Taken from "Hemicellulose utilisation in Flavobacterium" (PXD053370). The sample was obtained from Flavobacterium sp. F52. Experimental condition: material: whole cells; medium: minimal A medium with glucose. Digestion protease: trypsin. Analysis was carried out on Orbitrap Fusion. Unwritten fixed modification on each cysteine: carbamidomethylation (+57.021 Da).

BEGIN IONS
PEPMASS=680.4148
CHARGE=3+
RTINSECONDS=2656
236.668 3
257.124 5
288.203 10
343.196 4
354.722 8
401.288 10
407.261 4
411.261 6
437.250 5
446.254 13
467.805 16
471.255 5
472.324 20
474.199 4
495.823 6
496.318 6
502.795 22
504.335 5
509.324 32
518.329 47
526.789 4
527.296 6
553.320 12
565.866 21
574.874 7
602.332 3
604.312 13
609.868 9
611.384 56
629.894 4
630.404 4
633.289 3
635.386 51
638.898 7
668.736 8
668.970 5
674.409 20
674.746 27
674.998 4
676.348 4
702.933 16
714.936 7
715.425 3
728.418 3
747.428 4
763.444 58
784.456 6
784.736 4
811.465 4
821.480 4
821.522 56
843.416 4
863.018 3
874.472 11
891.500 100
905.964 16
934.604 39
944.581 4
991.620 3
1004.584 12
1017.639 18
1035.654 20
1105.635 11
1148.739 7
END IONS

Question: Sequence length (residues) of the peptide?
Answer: Peptide length = 17 residues.

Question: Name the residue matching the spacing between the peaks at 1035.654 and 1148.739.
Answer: It works out to 113.085, which fits leucine or isoleucine (L/I) (residue mass 113.084).

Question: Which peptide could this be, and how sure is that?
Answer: ERIVLPLLTIQQYALLR (high)

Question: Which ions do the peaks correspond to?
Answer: 236.668 (y4²⁺); 257.124 (int(QQ)); 288.203 (y2); 343.196 (int(TIQ)); 354.722 (b6²⁺); 401.288 (y3); 411.261 (b7²⁺); 446.254 (y7²⁺); 467.805 (b8²⁺); 471.255 (int(TIQQ)); 472.324 (y4); 502.795 (y8²⁺); 509.324 (b9-H2O²⁺); 518.329 (b9²⁺); 553.320 (y9²⁺); 565.866 (b10-H2O²⁺); 574.874 (b10²⁺); 609.868 (y10²⁺); 611.384 (b5); 629.894 (b11-H2O²⁺); 635.386 (y5); 638.898 (b11²⁺); 674.409 (prec-H2O³⁺); 674.746 (prec-NH3³⁺); 702.933 (b12²⁺); 714.936 (y12²⁺); 763.444 (y6); 784.456 (b13²⁺); 811.465 (b14-NH3²⁺); 821.522 (b7); 874.472 (y7-NH3); 891.500 (y7); 934.604 (b8); 1004.584 (y8); 1017.639 (b9-H2O); 1035.654 (b9); 1105.635 (y9); 1148.739 (b10)

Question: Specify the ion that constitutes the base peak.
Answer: The ion at m/z 891.500 is y7, corresponding to the last 7 residues (QQYALLR), charge 1+.

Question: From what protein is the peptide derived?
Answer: Phosphoenolpyruvate carboxylase (SAMN02927916_1975, A0ABY0LN10, Flavobacterium anhuiense), residues 808 to 824; number of other genes with the same peptide: 2.

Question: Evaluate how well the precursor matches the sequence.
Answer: Calculated m/z 680.4174 implies an error of -3.8 ppm.